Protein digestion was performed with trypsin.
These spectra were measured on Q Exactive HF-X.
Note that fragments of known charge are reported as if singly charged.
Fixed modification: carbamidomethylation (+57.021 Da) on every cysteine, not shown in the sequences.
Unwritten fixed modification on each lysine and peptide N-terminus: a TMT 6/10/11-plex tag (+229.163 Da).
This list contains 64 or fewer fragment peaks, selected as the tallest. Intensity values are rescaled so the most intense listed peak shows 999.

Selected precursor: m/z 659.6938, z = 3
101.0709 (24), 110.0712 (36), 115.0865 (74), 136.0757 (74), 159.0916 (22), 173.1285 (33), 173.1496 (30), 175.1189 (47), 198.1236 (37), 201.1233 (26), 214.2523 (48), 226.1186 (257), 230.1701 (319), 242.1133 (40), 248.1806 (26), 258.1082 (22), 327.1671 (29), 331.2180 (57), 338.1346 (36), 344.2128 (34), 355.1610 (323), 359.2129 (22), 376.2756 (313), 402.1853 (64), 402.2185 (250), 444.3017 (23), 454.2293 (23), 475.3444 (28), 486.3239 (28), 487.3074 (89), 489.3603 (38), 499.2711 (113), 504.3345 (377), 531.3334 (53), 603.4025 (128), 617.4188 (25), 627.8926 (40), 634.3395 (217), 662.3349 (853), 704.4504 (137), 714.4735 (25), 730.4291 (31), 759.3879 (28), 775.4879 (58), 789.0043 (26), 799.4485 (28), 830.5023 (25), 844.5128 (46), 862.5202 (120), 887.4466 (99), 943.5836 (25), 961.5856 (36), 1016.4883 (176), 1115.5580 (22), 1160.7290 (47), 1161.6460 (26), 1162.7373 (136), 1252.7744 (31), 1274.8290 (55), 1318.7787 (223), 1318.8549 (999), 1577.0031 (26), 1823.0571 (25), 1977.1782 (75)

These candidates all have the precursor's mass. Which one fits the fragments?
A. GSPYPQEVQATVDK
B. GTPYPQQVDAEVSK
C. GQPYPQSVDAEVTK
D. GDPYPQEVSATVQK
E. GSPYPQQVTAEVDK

D fits best.

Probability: 99%
Assignments:
mz,ion
376.2756,y1 +K
504.3345,y2 +Q
603.4025,y3 +V
704.4504,y4 +T
775.4879,y5 +A
862.5202,y6 +S
961.5856,y7 +V
402.2185,b2 +GD
499.2711,b3 +P
662.3349,b4 +Y
759.3879,b5 +P
887.4466,b6 +Q
1016.4883,b7 +E
1115.5580,b8 +V
486.3239,y2-H2O
487.3074,y2-NH3
344.2128,y4-NH3²⁺
844.5128,y6-H2O
943.5836,y7-H2O
634.3395,a4
173.1285,int(TV-CO)
198.1236,int(PQ-CO)
201.1233,int(TV)
226.1186,int(PQ)
258.1082,int(QE)
355.1610,int(PQE)
454.2293,int(PQEV)
101.0709,Q immonium
136.0757,Y immonium
230.1701,whole tag